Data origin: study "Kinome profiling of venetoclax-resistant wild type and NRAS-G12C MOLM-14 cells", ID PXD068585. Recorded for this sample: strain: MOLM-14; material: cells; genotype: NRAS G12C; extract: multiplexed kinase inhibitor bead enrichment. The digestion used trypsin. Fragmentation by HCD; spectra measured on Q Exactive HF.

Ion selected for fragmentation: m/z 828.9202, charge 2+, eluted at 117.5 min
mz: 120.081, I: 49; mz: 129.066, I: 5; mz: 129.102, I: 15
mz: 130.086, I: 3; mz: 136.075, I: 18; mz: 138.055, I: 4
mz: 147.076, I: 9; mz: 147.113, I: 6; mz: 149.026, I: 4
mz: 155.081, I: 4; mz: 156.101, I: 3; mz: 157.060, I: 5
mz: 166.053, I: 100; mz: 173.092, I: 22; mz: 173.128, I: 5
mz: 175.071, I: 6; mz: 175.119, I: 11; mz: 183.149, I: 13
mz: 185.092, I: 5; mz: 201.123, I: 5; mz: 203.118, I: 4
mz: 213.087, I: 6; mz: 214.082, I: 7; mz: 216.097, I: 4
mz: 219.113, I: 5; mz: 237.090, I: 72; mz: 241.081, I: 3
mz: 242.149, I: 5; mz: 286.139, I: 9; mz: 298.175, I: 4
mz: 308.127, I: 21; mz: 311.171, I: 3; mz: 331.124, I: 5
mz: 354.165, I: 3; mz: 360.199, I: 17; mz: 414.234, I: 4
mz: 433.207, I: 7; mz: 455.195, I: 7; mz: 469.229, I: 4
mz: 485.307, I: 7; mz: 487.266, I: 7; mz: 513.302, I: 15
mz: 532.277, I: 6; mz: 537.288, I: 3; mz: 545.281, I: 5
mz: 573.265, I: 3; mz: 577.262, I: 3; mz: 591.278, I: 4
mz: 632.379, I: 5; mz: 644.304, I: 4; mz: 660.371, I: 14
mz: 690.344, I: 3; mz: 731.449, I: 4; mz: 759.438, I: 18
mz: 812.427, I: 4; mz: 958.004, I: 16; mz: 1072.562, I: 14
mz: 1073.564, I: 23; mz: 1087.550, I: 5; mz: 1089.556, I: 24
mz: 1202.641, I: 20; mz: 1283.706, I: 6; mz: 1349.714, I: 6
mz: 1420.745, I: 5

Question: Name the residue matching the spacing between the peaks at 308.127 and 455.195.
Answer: Measured gap 147.068 versus residue mass 147.068: a match to phenylalanine (F).

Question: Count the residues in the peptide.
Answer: Peptide length = 16 residues.

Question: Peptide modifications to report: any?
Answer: Yes, it is modified: oxidation on M16.

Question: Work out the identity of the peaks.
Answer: y1 +M(ox) at 166.053; y2 +A at 237.090; y3 +A at 308.127; y4 +F at 455.195; b4 at 414.234; b5 +V at 513.302; b6 +F at 660.371; b7 +V at 759.438; b11 at 1089.556; b11^2 at 545.281; b12 +L at 1202.641; b13 +F at 1349.714; b14 +A at 1420.745; y2-CH4SO at 173.092; a5 at 485.307; a6 at 632.379; a7 at 731.449; internal GTG at 216.097; internal FA at 219.113; internal VDA at 286.139; internal GTGD at 331.124; internal DAVF at 433.207; imm(F) at 120.081

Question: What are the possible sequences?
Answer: KVDAVFVGTGDLFAAM(ox) (very high, 99%)

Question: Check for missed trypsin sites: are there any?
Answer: 1: after K1.

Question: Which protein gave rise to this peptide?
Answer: Pyridoxal kinase (PDXK, O00764), residues 225 to 240.

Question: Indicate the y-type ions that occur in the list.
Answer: y1, y2, y3 and y4.